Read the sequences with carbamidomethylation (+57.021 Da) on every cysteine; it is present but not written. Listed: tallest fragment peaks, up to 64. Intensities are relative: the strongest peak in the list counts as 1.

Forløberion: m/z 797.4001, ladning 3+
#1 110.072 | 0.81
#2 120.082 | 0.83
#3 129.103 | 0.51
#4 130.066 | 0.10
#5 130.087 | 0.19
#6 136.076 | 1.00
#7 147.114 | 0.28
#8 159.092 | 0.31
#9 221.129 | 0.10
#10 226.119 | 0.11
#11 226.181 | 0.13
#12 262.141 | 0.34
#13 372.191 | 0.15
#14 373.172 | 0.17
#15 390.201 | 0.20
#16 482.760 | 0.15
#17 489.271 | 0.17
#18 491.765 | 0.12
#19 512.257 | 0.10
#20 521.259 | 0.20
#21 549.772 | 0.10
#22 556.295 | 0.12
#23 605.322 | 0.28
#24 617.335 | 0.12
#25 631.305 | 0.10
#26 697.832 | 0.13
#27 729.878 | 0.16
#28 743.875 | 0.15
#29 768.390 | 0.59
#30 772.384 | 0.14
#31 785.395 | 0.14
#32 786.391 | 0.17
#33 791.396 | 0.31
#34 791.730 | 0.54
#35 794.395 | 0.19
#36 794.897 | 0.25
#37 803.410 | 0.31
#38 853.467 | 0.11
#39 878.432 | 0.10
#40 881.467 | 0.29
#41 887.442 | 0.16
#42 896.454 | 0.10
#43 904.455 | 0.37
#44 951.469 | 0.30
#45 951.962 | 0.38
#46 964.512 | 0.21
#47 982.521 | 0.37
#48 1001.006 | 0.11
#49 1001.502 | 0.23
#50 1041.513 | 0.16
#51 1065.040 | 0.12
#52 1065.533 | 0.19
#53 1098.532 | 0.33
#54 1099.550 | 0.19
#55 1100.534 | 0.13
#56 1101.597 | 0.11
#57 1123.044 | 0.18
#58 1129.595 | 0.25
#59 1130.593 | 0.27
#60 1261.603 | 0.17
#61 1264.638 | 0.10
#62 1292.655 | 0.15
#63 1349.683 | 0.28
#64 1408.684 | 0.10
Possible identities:
- RMGFLYLTFYGHTWQVQDK (confident)
Modifications: none
Elemental formula: C113H160N28O28S
Monoisotopic mass: 2389.1678 Da
Precursor mass error: +4.5 ppm
Intensity explained: 89%
Bond coverage: 14 of 18
Protein match: Gamma-butyrobetaine dioxygenase (BBOX1, O75936)
Organism: Homo sapiens
Residues whose order the peaks leave open: R1-L5
Annotated peaks: 147.114 y(1) | 262.141 y(2) | 390.201 y(3) | 489.271 y(4) | 617.335 y(5) | 803.410 y(6) | 904.455 y(7) | 1041.513 y(8) | 521.259 y(8)^2 | 1098.532 y(9) | 549.772 y(9)^2 | 1261.603 y(10) | 631.305 y(10)^2 | 1408.684 y(11) | 605.322 b(5) | 768.390 b(6) | 881.467 b(7) | 982.521 b(8) | 491.765 b(8)^2 | 1129.595 b(9) | 1292.655 b(10) | 1349.683 b(11) | 743.875 b(12)^2 | 794.395 b(13)^2 | 887.442 b(14)^2 | 951.469 b(15)^2 | 1001.006 b(16)^2 | 1065.040 b(17)^2 | 129.103 y(1)-18 | 130.087 y(1)-17 | 372.191 y(3)-18 | 373.172 y(3)-17 | 785.395 y(6)-18 | 786.391 y(6)-17 | 512.257 y(8)-18^2 | 964.512 b(8)-18 | 482.760 b(8)-18^2 | 556.295 b(9)-18^2 | 878.432 b(14)-18^2 | 1101.597 a(9) | 791.396 prec-18^3 | 791.730 prec-17^3 | 110.072 imm H | 120.082 imm F | 136.076 imm Y | 159.092 imm W | 794.897 b(13)^2+i | 951.962 b(15)^2+i | 1001.502 b(16)^2+i | 1065.533 b(17)^2+i | 1130.593 b(9)+i

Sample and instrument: Sampled organism(s): Homo sapiens. Protease: trypsin. The spectra were recorded with HCD fragmentation.